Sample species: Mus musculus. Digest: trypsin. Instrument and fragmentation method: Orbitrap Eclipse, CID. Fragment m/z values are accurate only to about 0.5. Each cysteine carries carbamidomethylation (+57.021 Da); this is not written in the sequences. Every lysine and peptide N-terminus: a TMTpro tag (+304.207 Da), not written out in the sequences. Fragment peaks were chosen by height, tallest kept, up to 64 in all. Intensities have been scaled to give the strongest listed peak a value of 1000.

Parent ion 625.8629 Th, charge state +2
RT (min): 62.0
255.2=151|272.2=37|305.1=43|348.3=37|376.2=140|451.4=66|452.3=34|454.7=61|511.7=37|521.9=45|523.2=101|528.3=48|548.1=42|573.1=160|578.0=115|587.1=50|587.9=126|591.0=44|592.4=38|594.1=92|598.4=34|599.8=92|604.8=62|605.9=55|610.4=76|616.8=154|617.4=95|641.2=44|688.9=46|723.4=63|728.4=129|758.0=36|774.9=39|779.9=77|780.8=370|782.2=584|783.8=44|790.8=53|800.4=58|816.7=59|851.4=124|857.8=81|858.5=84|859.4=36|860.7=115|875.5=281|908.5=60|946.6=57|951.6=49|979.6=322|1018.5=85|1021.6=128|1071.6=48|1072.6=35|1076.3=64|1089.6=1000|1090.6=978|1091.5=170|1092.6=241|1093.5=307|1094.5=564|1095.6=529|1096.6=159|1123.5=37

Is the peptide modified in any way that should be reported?
Negative.

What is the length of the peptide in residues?
9 residues long.

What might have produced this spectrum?
AFSIQGAPR (confidence 0.99)

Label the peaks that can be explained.
272.2 (y2); 528.3 (y5); 728.4 (y7); 875.5 (y8); 376.2 (b1); 523.2 (b2); 610.4 (b3); 723.4 (b4); 851.4 (b5); 908.5 (b6); 979.6 (b7); 255.2 (y2-NH3); 858.5 (y8-NH3); 592.4 (b3-H2O); 348.3 (a1); 951.6 (a7); 616.8 (prec-H2O++); 859.4 (y8-NH3 M+1)